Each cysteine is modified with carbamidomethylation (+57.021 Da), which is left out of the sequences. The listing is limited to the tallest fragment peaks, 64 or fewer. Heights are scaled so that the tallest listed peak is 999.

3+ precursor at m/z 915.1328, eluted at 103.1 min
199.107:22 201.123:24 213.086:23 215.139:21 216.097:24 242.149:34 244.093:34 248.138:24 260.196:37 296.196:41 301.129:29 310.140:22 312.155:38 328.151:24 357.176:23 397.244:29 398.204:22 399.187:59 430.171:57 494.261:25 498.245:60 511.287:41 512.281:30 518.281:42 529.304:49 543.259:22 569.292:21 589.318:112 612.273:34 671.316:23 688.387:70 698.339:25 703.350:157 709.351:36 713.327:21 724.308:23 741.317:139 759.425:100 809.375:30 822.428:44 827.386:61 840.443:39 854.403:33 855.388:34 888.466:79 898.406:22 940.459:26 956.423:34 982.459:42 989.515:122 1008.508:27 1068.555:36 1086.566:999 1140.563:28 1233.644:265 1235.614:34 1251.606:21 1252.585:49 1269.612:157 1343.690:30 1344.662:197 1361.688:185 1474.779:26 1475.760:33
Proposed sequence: LSITNPDVWNEIQFPTEAVAEELK
Assignment confidence: firm, 99%
Formula: C124H191N29O41 | Mass error: +0.5 ppm | Explained intensity: 81% | Cleavages seen: 15 of 23 | Precursor neutral mass: 2742.377 Da | Order not shown by the fragments: L1-S2, I3-N5, P6-V8, W9-N10, L23-K24
Marked peaks: {"1086.57": "y_10", "1233.64": "y_11", "1344.66": "y_12-NH3", "1361.69": "y_12", "1269.61": "b_11", "741.32": "internal-PDVWNE", "989.52": "y_9", "589.32": "y_5", "759.43": "y_7", "888.47": "y_8", "688.39": "y_6", "399.19": "internal-PTEA", "430.17": "internal-WNE", "529.30": "b_5", "1252.59": "b_11-NH3", "822.43": "b_8-H2O", "518.28": "y_4", "296.20": "b_3-H2O", "511.29": "b_5-H2O", "840.44": "b_8", "312.16": "internal-PDV", "260.20": "y_2", "1068.56": "y_10-H2O", "612.27": "internal-PDVWN", "244.09": "internal-NE", "242.15": "internal-IQ", "1343.69": "y_12-H2O", "301.13": "internal-WN", "397.24": "b_4-H2O", "1140.56": "b_10", "1008.51": "b_9-H2O", "1474.78": "y_13", "201.12": "b_2", "328.15": "internal-PTE", "216.10": "internal-TN", "357.18": "internal-NEI", "213.09": "internal-PD", "310.14": "internal-PTE-H2O", "199.11": "internal-PT", "543.26": "internal-WNEI", "569.29": "internal-PTEAVA", "215.14": "internal-IT", "1251.61": "b_11-H2O"}

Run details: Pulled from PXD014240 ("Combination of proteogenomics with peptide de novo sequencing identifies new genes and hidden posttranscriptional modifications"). organism=Sordaria macrospora. Recorded for this sample: strain: R19027 (wild type); genotype: wild type; genome: PRJNA391581; material: mycelium; time: 7 days; medium: BMM liquid medium; method: trypsin digestion, pH 8. The sample was digested using trypsin.